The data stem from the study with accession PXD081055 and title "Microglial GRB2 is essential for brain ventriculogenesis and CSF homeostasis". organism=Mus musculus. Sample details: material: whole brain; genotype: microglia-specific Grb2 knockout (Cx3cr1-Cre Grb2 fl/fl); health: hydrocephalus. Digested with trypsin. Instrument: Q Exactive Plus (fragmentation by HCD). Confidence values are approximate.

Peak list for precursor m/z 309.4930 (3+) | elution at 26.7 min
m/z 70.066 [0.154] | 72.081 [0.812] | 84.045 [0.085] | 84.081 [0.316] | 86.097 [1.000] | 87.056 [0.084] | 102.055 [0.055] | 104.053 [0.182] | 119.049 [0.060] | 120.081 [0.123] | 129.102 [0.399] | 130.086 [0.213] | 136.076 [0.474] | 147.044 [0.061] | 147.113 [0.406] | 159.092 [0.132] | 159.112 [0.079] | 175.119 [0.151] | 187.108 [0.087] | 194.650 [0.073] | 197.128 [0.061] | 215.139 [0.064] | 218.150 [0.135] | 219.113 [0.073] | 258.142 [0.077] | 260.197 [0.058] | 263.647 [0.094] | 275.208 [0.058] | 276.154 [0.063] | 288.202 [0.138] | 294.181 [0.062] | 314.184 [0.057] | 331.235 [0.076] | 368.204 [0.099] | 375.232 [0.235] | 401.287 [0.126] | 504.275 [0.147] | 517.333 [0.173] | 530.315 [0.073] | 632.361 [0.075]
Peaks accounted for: 147.11: y1+; 275.21: y2+; 194.65: y3++; 632.36: y5+; 129.10: y1-H2O+; 130.09: y1-NH3+; 84.05: Imm-E-H2O; 84.08: Imm-K-NH3; 86.10: Imm-L/I; 102.06: Imm-E; 104.05: Imm-M; 136.08: Imm-Y
Candidate: YMEDLKK
Posterior probability: 90%
Other possibilities: KYMEDLK (5%)
More than one sequence is compatible with the scan.
PTMs: none
Formula: C41H67N9O13S
Monoisotopic mass: 925.4579 Da
Precursor mass error: -0.8 ppm
Explained intensity: 48%
Cleavages seen: 4 of 6
Neutral mass: 925.457 Da
Residues the ladder does not order: Y1-M2, E3-D4